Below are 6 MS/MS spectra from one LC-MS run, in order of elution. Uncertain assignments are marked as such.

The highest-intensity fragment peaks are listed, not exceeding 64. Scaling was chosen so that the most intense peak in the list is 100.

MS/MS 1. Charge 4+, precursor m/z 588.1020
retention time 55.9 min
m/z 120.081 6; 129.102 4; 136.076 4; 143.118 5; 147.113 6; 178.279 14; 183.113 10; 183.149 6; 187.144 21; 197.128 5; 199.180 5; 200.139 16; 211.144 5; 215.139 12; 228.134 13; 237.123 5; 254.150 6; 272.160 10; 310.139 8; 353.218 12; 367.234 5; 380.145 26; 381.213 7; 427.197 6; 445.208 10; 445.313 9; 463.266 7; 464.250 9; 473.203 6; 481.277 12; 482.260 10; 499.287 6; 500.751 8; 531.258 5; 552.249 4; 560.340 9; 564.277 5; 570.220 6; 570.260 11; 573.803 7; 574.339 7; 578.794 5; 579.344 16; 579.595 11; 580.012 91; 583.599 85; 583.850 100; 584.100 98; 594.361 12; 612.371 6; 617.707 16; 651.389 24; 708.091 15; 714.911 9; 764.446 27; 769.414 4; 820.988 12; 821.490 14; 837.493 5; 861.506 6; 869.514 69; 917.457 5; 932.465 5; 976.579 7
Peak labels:
y1-H2O	129.102
y1	147.113
internal LP-CO	183.149
internal LT-CO	187.144
internal LT-H2O	197.128
a2	200.139
internal LP	211.144
internal LT	215.139
b2	228.134
y5-NH3++	272.160
b4-NH3	381.213
y4	445.313
b5-H2O	481.277
b5-NH3	482.260
b5	499.287
y5	560.340
y16+++	580.012
prec-H2O++++	583.599
prec-NH3++++	583.850
prec-NH3++++ isotope	584.100
b6-H2O	594.361
b6	612.371
y17+++	617.707
y18+++	651.389
y20+++	708.091
y13++	714.911
y14++	764.446
y15++	820.988
y15++ isotope	821.490
y16++	869.514
y18++	976.579
Candidate: QVGLTLPLVVRLEGTNVDLGKK (confidence 90%)
Monoisotopic mass: 2348.3791 Da

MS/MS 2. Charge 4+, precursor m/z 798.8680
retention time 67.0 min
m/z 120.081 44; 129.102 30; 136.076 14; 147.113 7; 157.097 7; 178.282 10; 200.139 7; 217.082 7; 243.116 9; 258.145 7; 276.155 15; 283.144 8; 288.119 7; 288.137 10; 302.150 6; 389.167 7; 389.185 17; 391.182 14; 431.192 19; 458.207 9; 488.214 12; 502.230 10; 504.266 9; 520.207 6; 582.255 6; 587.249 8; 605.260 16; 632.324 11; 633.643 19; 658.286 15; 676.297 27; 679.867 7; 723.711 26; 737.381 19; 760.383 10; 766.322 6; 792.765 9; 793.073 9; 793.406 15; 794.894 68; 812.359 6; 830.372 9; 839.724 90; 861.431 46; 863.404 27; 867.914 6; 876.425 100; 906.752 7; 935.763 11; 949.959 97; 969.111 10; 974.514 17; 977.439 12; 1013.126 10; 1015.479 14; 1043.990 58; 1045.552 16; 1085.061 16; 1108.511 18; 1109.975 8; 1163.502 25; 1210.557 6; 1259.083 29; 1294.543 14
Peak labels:
F immonium	120.081
a2	129.102
Y immonium	136.076
y1	147.113
b2	157.097
internal KA	200.139
internal SE	217.082
y2-H2O	258.145
y2	276.155
internal SEA	288.119
b3	288.137
internal PGF	302.150
internal TSEA	389.167
b4	389.185
y3	391.182
internal PGFE	431.192
b5-H2O	458.207
internal PGFEG	488.214
y4	504.266
b6-H2O	587.249
b6	605.260
y5	632.324
y16+++	633.643
b7-H2O	658.286
b7	676.297
y12++	679.867
y13++	737.381
y6	760.383
y14++	794.894
b9-H2O	812.359
b9	830.372
y22+++	839.724
y7	861.431
y23+++	863.404
y15-NH3++	867.914
y15++	876.425
y16++	949.959
y26+++	969.111
y8	974.514
b10	977.439
y17++	1015.479
y18++	1043.990
y9	1045.552
y19++	1108.511
b21++	1109.975
b12	1163.502
y21++	1210.557
y22++	1259.083
b13	1294.543
Candidate: GVMTSEAPGFEGMFYDDANKAITQQLDEK (confidence 99%)
Monoisotopic mass: 3191.4427 Da

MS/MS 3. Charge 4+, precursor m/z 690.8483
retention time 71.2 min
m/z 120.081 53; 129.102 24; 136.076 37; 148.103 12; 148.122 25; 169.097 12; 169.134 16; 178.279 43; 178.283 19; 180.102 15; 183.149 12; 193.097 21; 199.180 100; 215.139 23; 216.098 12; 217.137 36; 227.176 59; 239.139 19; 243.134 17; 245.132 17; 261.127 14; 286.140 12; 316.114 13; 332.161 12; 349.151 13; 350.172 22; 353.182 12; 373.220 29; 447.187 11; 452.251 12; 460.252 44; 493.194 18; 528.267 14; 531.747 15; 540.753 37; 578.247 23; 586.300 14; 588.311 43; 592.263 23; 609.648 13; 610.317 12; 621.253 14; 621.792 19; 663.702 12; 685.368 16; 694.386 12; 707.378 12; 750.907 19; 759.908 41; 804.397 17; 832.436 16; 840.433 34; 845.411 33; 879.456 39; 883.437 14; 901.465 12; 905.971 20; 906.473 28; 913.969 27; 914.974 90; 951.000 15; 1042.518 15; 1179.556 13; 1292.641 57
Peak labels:
F immonium	120.081
a2	199.180
b2	227.176
internal SPT	286.140
y3	373.220
y4	460.252
y5	588.311
y9	1042.518
Candidate: LILEDLMEANKDFWPELDQSPTR (confidence 60%)

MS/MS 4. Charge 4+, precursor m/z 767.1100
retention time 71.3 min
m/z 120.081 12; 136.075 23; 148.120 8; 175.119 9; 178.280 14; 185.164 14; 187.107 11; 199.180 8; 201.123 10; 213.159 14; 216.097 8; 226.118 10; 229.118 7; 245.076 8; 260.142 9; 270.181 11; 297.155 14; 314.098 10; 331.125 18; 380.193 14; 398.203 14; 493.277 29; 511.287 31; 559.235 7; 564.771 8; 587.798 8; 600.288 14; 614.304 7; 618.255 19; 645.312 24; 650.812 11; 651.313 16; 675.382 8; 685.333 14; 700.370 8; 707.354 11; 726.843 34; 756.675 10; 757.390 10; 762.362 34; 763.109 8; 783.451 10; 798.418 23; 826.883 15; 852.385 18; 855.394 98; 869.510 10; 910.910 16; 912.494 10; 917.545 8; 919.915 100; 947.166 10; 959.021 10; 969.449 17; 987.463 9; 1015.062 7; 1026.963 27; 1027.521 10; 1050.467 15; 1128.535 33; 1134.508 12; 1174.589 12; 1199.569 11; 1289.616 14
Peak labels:
F immonium	120.081
Y immonium	136.075
y1	175.119
internal IS	201.123
internal SQ	216.097
b3	226.118
internal VE	229.118
internal DE	245.076
b4	297.155
internal SQD	331.125
b5-H2O	380.193
b5	398.203
b6-H2O	493.277
b6	511.287
y9++	587.798
y10++	645.312
b7	685.333
y11++	726.843
y19+++	756.675
y12++	762.362
y6	783.451
b8	798.418
y13++	826.883
y21+++	852.385
y14++	855.394
y15-H2O++	910.910
y7	912.494
y15++	919.915
y16++	969.449
y17++	1026.963
y8	1027.521
b11	1128.535
y19++	1134.508
y9	1174.589
y10	1289.616
Candidate: AGPATIC[+71.0371]ISQDVEGEAYDFDESFFVKR (confidence 90%)

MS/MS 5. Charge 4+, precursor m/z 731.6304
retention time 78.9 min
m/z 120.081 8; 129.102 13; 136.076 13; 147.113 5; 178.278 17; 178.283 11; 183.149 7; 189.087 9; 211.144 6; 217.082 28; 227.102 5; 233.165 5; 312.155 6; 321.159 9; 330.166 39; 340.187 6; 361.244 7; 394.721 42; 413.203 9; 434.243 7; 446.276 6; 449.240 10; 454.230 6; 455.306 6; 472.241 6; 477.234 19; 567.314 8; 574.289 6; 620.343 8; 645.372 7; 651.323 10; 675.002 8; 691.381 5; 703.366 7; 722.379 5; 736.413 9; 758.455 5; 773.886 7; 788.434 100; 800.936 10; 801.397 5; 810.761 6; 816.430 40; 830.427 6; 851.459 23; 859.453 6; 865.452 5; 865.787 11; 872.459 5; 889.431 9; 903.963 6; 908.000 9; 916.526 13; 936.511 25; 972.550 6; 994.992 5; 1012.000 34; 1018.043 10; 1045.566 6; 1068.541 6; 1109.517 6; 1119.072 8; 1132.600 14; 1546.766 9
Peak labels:
F immonium	120.081
y1-H2O	129.102
Y immonium	136.076
y1	147.113
internal PL-CO	183.149
a2	189.087
internal PL	211.144
b2	217.082
b3-H2O	312.155
y2	321.159
b3	330.166
y7++	394.721
internal PLSD	413.203
y3	434.243
a4	449.240
b4	477.234
b5	574.289
y5	620.343
y6	691.381
y13++	736.413
y7	788.434
y14++	800.936
y22+++	816.430
y15++	851.459
y23+++	865.452
y23+++ isotope	865.787
b8	889.431
y16++	908.000
y17++	936.511
y9	972.550
b18++	1012.000
y18++	1018.043
b19++	1068.541
b10	1109.517
y20++	1119.072
Candidate: SELFPLSDYGLTEEEIKAIPASVIC[+71.0371]K (confidence 90%)

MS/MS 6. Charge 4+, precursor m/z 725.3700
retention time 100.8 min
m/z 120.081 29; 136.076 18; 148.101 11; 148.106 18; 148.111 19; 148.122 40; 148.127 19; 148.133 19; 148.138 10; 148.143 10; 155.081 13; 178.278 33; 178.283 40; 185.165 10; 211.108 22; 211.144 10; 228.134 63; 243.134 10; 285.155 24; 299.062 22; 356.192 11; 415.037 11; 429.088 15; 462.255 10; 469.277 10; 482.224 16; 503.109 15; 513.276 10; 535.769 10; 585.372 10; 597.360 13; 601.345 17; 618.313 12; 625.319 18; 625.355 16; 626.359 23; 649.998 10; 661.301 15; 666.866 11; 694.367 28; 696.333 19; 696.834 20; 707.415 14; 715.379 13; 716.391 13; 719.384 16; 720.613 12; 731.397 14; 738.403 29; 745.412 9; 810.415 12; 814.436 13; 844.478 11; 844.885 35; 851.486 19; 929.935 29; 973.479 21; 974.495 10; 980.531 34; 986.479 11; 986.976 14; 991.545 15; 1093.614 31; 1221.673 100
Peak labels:
F immonium	120.081
Y immonium	136.076
b5	618.313
b6	731.397
y14++	844.885
y16++	929.935
y17++	986.479
y17++ isotope	986.976
Candidate: IFELDIPVLGIC[+71.0371]YGMQLM[+15.9949]THYLGGK (confidence 15%); alternatively IFELDIPVLGIC[+71.0371]YGM[+15.9949]QLMTHYLGGK (confidence 10%)
Too few site-determining ions to place the modification firmly.

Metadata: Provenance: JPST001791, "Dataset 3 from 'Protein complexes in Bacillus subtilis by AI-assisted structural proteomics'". Species sampled: Bacillus subtilis subsp. subtilis str. 168. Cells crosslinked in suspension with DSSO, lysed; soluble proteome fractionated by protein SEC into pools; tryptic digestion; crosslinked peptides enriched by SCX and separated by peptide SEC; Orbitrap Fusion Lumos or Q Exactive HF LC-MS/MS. Sample conditions: strain: 168; material: cells, soluble proteome; treatment: in-cell crosslinking with DSSO; extract: crosslinked peptides enriched by cation exchange and size exclusion chromatography. The digestion used trypsin. Recorded on Orbitrap Fusion Lumos.